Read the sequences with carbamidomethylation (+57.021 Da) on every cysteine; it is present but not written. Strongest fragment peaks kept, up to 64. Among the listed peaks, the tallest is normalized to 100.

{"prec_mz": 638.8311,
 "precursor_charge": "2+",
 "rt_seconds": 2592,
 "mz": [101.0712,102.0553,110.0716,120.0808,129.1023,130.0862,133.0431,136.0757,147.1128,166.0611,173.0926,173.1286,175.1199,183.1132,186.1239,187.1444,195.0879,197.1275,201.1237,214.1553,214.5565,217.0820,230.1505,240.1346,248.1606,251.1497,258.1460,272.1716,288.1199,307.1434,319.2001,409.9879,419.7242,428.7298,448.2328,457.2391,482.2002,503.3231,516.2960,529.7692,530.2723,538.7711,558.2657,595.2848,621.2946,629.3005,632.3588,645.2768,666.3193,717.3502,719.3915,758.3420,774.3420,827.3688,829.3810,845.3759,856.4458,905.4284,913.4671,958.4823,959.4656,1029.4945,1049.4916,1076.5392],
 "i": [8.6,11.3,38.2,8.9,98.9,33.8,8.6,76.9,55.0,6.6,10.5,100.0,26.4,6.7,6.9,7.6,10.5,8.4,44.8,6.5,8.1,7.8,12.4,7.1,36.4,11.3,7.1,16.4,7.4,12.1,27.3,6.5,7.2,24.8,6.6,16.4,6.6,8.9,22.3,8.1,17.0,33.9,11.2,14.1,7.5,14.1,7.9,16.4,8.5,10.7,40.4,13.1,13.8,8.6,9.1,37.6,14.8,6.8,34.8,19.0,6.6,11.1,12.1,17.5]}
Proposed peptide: SLYGHSEAIATK
Probability correct: 99%
Molecular formula: C56H89N15O19
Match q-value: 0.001
Protein: P-type domain-containing protein (DPMN_025947, A0A9D4LRZ4)
Residues: 589-600
Observed mass: 1275.648 Da
Order not fixed by the main ion series: S1-L2
What each peak is: 147.1128 is y1, 248.1606 is y2, 319.2001 is y3, 503.3231 is y5, 632.3588 is y6, 719.3915 is y7, 856.4458 is y8, 428.7298 is y8++, 913.4671 is y9, 457.2391 is y9++, 1076.5392 is y10, 538.7711 is y10++, 201.1237 is b2, 558.2657 is b5, 774.3420 is b7, 845.3759 is b8, 1029.4945 is b10, 129.1023 is y1-H2O, 130.0862 is y1-NH3, 230.1505 is y2-H2O, 419.7242 is y8-H2O++, 448.2328 is y9-H2O++, 529.7692 is y10-H2O++, 183.1132 is b2-H2O, 827.3688 is b8-H2O, 173.1286 is a2, 530.2723 is a5, 173.0926 is int(AT), 195.0879 is int(GH), 217.0820 is int(SE), 288.1199 is int(SEA), 102.0553 is imm. E, 110.0716 is imm. H, 136.0757 is imm. Y

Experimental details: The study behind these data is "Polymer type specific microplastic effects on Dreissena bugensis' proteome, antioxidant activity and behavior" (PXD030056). Taxonomy: Dreissena rostriformis bugensis. Sample conditions: material: digestive gland. The peptides come from proteins digested with trypsin. Data were collected on Q Exactive HF-X.